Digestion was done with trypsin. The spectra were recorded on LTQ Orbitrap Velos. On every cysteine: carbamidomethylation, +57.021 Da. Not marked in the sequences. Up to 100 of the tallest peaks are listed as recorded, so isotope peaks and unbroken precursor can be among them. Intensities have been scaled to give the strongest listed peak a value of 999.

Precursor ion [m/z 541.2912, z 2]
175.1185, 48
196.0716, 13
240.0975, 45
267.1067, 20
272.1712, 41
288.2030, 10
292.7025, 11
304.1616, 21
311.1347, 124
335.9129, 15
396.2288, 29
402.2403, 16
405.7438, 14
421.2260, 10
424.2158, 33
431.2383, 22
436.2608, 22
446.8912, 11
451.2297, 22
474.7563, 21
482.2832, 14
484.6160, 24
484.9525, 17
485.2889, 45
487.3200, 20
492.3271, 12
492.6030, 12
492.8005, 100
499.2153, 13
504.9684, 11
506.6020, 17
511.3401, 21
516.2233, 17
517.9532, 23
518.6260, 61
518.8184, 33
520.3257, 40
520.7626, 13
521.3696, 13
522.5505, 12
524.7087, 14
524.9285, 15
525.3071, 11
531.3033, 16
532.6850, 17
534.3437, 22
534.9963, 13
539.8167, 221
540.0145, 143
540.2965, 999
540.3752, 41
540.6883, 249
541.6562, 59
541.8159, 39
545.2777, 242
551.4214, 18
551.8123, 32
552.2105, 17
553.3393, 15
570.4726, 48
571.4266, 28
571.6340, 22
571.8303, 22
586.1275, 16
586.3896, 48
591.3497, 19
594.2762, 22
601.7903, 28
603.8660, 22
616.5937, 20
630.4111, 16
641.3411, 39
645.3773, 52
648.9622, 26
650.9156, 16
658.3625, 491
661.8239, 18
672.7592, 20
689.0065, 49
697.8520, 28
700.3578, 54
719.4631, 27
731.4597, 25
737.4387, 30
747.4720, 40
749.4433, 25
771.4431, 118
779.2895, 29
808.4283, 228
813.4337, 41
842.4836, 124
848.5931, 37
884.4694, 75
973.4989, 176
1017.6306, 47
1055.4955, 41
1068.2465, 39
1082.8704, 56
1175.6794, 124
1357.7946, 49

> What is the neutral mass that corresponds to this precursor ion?
Mass (neutral) 1080.568 Da, computed as (m/z − 1.00728) × 2.

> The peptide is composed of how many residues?
Length: 9 residues.

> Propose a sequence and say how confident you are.
(-17.03)-QQALLNQQR [99%]

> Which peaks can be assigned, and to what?
658.3625 y5, 545.2777 y4, 842.4836 y7, 311.1347 b3, 771.4431 y6, 175.1185 y1, 240.0975 b2, 641.3411 y5-NH3, 424.2158 b4, 431.2383 y3

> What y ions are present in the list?
y1, y3, y4, y5, y6 and y7.

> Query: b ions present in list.
b2, b3 and b4.

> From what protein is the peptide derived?
RST domain-containing protein (LOC112281729, A0A7I4FNG9), residues 126 to 134.